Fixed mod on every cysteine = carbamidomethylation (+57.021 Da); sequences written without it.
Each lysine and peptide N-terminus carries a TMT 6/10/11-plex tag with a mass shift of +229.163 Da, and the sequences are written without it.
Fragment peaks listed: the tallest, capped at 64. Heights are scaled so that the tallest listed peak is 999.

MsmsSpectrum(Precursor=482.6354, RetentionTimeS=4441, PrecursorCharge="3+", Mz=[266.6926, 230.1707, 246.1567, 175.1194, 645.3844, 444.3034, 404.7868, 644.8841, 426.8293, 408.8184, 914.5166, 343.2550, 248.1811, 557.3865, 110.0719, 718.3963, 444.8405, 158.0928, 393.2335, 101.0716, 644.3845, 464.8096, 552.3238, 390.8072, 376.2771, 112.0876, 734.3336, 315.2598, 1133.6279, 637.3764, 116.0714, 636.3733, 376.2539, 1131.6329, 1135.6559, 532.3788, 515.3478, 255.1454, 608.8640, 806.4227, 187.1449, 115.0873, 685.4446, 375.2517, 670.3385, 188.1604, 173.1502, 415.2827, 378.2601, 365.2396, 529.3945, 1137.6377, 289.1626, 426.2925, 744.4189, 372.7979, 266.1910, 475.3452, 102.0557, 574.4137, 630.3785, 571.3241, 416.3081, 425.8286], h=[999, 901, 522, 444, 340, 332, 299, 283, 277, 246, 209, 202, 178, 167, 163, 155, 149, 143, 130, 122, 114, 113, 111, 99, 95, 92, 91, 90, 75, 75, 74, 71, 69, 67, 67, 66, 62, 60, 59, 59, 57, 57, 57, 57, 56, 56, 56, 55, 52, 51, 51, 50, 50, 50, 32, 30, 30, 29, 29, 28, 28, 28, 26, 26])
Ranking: {"LTLQNDKR": "secure"}
Molecular formula: C57[13C]8H114N16[15N]2O18; Theoretical neutral mass: 1444.8768 Da; Precursor error: +5.3 ppm; Explained intensity: 47%; Backbone bonds with an ion: 6 of 7; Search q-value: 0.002; Taxon: Mus musculus; Precursor neutral mass: 1444.884 Da; Residues whose order the peaks leave open: N5-D6
Peak annotations: 175.1194 y1 | 532.3788 y2 | 266.6926 y2^2 | 552.3238 y7^2 | 343.2550 b1 | 444.3034 b2 | 557.3865 b3 | 685.4446 b4 | 914.5166 b6 | 158.0928 y1-NH3 | 515.3478 y2-NH3 | 630.3785 y3-NH3 | 744.4189 y4-NH3 | 426.2925 b2-H2O | 315.2598 a1 | 416.3081 a2 | 529.3945 a3 | 101.0716 Q immonium | 112.0876 R-NH3 immonium | 230.1707 whole tag

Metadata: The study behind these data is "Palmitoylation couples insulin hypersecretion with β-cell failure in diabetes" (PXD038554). The specimen is from Mus musculus. Sample details: material: pancreatic islets; extract: acyl-RAC palmitoylated protein enrichment. Proteins were digested with trypsin. The instrument was Q Exactive HF.